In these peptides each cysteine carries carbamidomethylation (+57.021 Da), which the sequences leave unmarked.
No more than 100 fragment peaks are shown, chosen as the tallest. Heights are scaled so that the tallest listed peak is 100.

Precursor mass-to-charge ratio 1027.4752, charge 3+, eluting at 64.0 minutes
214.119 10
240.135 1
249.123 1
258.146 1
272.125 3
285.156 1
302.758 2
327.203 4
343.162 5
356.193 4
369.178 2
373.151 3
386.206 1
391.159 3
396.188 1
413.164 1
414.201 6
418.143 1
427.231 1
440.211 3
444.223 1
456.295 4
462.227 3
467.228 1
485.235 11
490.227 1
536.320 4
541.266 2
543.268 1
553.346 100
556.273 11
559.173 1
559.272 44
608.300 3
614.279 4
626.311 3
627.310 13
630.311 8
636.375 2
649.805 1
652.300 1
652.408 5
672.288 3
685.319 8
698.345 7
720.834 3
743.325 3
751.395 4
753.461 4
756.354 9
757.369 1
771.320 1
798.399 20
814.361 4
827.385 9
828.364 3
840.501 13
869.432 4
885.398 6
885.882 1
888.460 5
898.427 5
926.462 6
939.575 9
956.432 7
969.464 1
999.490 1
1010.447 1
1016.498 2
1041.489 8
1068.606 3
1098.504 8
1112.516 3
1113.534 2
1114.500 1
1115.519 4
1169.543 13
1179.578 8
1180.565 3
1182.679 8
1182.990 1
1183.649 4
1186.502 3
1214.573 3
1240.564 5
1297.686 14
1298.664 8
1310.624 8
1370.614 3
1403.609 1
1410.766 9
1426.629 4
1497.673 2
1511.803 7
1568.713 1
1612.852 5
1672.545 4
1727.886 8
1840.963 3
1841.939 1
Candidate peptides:
- EFNVLNHGDCWANNVMYQHDAFGTIK	highly likely, 90%
Modified residues: only the fixed ones
Molecular formula: C136H194N38O41S2
Monoisotopic mass: 3079.3705 Da
Precursor error: +10.8 ppm
Explained intensity: 7%
Measured neutral mass: 3079.404 Da
Identified fragments: y(6) = 636.375, y(7) +D = 751.395, y(8) +H = 888.460, y(9) +Q = 1016.498, y(10) +Y = 1179.578, y(11) +M = 1310.624, b(3) +EFN = 391.159, b(4) +V = 490.227, b(10) = 1186.502, b(15)++ = 885.882, y(9)-NH3 = 999.490, b(3)-H2O = 373.151, a(2) = 249.123
Likely also present: NVIDTTLDNEVSTVPPAIR/2 at m/z 1027.54, with b(2) = 214.119, b(3) = 327.203, y(4) = 456.295, y(5) = 553.346, y(6) = 652.408, y(7) = 753.461, y(10) = 1068.606, b(10) = 1115.519, y(14) = 1511.803, y(15) = 1612.852, y(16) = 1727.886, y(17) = 1840.963

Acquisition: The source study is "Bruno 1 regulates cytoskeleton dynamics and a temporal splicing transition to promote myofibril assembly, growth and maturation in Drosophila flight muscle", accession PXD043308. The sample analysed here came from Drosophila melanogaster. The sample: material: flight muscle. Digestion enzyme: trypsin. Fragment spectra were generated by HCD and measured on Q Exactive HF.